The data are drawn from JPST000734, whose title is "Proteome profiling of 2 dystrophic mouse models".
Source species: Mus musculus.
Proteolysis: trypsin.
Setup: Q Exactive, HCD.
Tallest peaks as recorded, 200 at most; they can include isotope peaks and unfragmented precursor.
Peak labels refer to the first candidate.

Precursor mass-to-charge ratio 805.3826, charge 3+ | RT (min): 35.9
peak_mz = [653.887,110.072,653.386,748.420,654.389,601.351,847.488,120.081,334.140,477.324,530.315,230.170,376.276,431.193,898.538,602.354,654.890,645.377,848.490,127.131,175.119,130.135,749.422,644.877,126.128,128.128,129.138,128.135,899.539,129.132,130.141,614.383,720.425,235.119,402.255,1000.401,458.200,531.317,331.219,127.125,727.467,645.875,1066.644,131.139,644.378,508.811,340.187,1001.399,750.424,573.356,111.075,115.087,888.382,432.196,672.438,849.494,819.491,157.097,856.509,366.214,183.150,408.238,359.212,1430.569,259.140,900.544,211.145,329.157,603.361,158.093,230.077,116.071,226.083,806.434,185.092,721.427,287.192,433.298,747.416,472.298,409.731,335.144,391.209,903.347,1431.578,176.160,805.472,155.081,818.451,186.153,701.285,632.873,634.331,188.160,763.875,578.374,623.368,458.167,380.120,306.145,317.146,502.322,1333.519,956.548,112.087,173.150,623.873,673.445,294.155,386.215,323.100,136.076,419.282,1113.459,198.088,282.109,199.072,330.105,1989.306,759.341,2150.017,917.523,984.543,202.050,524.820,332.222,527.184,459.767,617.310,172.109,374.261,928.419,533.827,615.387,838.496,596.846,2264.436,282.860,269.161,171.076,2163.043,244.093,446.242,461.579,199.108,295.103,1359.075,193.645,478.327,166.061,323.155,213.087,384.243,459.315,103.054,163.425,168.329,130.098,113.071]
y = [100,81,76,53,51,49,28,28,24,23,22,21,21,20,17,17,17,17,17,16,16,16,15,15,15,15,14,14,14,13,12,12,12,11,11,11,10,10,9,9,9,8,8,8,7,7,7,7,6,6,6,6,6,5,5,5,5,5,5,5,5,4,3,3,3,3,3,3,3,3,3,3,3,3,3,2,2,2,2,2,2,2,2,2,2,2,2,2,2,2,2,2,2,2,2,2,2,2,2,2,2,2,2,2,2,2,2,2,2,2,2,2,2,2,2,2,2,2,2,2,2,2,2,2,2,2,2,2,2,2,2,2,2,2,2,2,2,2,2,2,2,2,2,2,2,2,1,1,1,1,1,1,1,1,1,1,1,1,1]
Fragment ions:
m/z 110.072: imm(H)
m/z 111.075: imm(H) 13C
m/z 112.087: imm(R-NH3)
m/z 120.081: imm(F)
m/z 126.128: reporter
m/z 127.125: reporter
m/z 127.131: reporter
m/z 128.128: reporter
m/z 128.135: reporter
m/z 129.132: reporter
m/z 129.138: reporter
m/z 130.135: reporter
m/z 130.141: reporter
m/z 131.139: reporter
m/z 230.170: whole tag
m/z 329.157: GRD internal
m/z 331.219: b1
m/z 332.222: b1 13C
m/z 334.140: y2
m/z 335.144: y2 13C
m/z 374.261: a2
m/z 384.243: b2-H2O
m/z 402.255: b2
m/z 431.193: y3
m/z 432.196: y3 13C
m/z 446.242: QAFV internal
m/z 458.200: DEGR internal
m/z 502.322: a3
m/z 530.315: b3
m/z 531.317: b3 13C
m/z 573.356: a4
m/z 601.351: b4
m/z 602.354: b4 13C
m/z 603.361: b4 13C2
m/z 720.425: a5
m/z 721.427: a5 13C
m/z 748.420: b5
m/z 749.422: b5 13C
m/z 750.424: b5 13C2
m/z 759.341: y6
m/z 763.875: b12++
m/z 819.491: a6
m/z 847.488: b6
m/z 848.490: b6 13C
m/z 849.494: b6 13C2
m/z 888.382: y7
m/z 956.548: a7
m/z 984.543: b7
m/z 1113.459: y9-H2O
m/z 1333.519: y11
m/z 1430.569: y12
m/z 1431.578: y12 13C
Peptide call: (tmt)-TAQAFVHPSDQDEGRDPPW(diox)
How sure: 90%
Mods: a TMT 6/10/11-plex tag on the N-terminus and dioxidation on W19
Precursor mass error: +5.1 ppm
From protein: tRNA (guanine(6)-N(2))-methyltransferase THUMP3 (Thumpd3, P97770)
Location: 487-505
Stretches of unproven order: S9-D12, G14-D16, P18-W19